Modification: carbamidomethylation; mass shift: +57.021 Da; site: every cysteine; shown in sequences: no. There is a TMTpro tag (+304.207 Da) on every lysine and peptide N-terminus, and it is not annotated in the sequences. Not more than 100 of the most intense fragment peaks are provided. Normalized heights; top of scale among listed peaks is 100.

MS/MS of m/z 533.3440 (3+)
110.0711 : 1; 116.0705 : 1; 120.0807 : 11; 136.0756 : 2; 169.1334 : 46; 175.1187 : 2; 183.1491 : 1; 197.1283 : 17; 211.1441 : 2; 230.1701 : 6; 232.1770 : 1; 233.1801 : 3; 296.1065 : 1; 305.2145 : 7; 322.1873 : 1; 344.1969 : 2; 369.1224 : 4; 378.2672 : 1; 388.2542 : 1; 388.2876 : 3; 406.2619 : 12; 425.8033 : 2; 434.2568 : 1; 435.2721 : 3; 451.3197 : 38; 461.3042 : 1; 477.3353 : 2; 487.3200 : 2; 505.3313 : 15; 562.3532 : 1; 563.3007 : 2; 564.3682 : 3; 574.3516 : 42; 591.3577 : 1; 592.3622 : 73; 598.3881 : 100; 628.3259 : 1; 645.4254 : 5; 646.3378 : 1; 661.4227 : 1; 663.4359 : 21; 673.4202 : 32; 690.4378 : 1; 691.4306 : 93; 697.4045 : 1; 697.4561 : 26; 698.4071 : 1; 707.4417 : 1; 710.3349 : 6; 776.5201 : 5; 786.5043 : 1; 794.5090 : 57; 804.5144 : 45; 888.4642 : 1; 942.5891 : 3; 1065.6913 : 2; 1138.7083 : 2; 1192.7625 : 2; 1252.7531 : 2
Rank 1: TVSVLPVFK, probability 0.99
PTMs: only the fixed ones
Bonds covered: 8 of 8
Protein match: NHL repeat containing 2 (Nhlrc2, A0ABK0M4I3)
Location: 564-572
Species: Rattus norvegicus
Explained peaks: {"y1": 451.3197, "y2": 598.3881, "y3": 697.4561, "y4": 794.5090, "y8": 1192.7625, "b1": 406.2619, "b2": 505.3313, "b3": 592.3622, "b4": 691.4306, "b5": 804.5144, "b2-H2O": 487.3200, "b3-H2O": 574.3516, "b4-H2O": 673.4202, "b5-H2O": 786.5043, "a1": 378.2672, "a2": 477.3353, "a3": 564.3682, "a4": 663.4359, "a5": 776.5201, "int(PV-CO)": 169.1334, "int(LP-CO)": 183.1491, "int(PV)": 197.1283, "int(LP)": 211.1441, "int(PVF)": 344.1969, "imm(F)": 120.0807, "whole tag": 305.2145}

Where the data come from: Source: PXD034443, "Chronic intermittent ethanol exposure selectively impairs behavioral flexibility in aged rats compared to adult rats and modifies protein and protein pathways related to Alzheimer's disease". The biological source of the sample is Rattus norvegicus. The enzyme used for digestion was trypsin. Instrument of acquisition: Q Exactive HF.